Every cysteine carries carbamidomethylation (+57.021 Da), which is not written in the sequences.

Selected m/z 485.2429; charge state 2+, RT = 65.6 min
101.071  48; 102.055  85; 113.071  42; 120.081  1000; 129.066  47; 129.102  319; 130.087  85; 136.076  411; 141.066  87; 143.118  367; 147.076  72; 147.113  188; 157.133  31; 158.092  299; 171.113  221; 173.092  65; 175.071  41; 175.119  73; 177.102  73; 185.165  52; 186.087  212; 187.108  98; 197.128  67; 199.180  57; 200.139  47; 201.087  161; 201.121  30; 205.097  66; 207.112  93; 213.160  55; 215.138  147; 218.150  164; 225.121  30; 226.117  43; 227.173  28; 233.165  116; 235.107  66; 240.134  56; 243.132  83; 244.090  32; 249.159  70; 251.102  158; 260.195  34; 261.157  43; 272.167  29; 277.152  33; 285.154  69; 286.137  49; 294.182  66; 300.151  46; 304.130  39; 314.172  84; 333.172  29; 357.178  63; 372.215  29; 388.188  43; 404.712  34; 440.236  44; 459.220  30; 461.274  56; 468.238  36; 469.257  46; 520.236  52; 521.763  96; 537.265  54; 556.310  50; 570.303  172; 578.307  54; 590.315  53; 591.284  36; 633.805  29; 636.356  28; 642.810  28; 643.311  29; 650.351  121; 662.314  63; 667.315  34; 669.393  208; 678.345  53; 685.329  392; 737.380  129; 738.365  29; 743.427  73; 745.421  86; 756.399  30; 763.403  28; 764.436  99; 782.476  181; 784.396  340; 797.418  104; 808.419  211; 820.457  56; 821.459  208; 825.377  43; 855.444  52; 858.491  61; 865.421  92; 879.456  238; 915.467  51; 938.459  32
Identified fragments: {"120.081": "F immonium", "685.329": "y5", "784.396": "y6", "158.092": "a2", "186.087": "b2", "570.303": "y4", "175.119": "y1", "285.154": "b3", "855.444": "y7", "469.257": "y3", "667.315": "y5-H2O"}
Putative peptide: NAVDTFFR
Confidence: 0.99
Molecular formula: C44H64N12O13; Backbone bonds with an ion: 6 of 7; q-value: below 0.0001; Protein: site-specific DNA-methyltransferase (adenine-specific) (GKD59_09700, A0A6I2MVL8); Protein positions: 672-679; Protein's organism: Parabacteroides distasonis; Observed mass: 968.471 Da
Probably mixed in: VAELYAAFEKDAK, charge 3, m/z 485.59; its peaks: y1 147.113, b2 171.113, y2 218.150, y4 461.274, y5 590.315, y6 737.380, y7 808.419, y8 879.456

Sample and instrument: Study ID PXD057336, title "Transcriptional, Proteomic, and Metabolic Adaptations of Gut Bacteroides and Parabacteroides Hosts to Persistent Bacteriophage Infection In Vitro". Enzymatic digestion was performed using trypsin. Setup: Orbitrap Exploris 480, HCD.